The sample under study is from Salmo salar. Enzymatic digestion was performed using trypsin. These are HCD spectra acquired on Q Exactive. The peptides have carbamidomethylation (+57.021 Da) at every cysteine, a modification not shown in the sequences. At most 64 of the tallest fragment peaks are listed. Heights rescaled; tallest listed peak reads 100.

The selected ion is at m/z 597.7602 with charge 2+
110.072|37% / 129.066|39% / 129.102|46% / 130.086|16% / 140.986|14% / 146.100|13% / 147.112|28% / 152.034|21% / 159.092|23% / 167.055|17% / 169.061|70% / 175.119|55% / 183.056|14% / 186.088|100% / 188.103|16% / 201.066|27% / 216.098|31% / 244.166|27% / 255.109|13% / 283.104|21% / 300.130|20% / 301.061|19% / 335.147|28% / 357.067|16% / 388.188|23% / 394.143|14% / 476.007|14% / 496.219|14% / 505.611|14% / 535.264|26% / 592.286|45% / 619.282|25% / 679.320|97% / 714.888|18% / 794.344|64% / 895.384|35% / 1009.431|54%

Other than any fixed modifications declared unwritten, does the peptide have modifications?
No, none to report.

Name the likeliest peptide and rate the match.
GQNTDSGSICR (very high, 99%)

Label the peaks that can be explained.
{"175.119": "y1", "335.147": "y2", "535.264": "y4", "592.286": "y5", "679.320": "y6", "794.344": "y7", "895.384": "y8", "1009.431": "y9", "186.088": "b2", "300.130": "b3", "496.219": "y9-H2O++", "169.061": "b2-NH3", "283.104": "b3-NH3", "188.103": "internal NT-CO", "216.098": "internal NT"}

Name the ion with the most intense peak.
The peak at m/z 186.088 is b2: the first 2 residues (GQ), charge 1+.

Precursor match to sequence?
The m/z should be 597.7620 in theory, so the error is -3.1 ppm.

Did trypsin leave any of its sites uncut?
There are none.